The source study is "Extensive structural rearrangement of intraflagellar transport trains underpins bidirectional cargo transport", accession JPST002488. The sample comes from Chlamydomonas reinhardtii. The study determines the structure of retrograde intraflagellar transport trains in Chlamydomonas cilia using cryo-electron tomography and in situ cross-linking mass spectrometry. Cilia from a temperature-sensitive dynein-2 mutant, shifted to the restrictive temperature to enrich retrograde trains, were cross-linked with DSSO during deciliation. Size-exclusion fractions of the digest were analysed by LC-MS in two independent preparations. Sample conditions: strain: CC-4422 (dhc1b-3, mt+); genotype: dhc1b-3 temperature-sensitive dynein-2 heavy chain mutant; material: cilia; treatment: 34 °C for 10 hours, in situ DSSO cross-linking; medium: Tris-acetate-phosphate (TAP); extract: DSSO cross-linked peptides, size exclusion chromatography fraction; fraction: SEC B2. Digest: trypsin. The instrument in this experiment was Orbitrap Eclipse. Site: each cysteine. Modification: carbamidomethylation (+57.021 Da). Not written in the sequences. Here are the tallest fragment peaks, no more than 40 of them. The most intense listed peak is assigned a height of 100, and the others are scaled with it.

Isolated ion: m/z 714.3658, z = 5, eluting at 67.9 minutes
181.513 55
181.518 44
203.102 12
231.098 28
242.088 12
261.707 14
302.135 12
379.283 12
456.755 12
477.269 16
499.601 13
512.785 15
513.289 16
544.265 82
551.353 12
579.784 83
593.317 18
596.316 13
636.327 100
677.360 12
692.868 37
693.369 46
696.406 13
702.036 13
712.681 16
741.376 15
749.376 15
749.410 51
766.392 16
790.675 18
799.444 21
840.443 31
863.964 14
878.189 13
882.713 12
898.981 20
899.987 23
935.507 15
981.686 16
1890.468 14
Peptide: TEAGATPLVLAAQAGM[Oxidation]SDAAEVLLLAGADREAAGAGGR
P(correct): 0.90
Modifications: oxidation on M16
Intensity explained: 52%
Bond coverage: 10 of 37
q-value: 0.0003
Order not shown by the fragments: T1-E2, G4-L8, L10-A19, A20-V22, G27-R38
Fragment annotation:
544.265 → y12^2+
579.784 → y13^2+
636.327 → y14^2+
692.868 → y15^2+
749.410 → y16^2+
898.981 → y19^2+
231.098 → b2
302.135 → b3
741.376 → b8
840.443 → b9
203.102 → a2
693.369 → y15^2+ M+1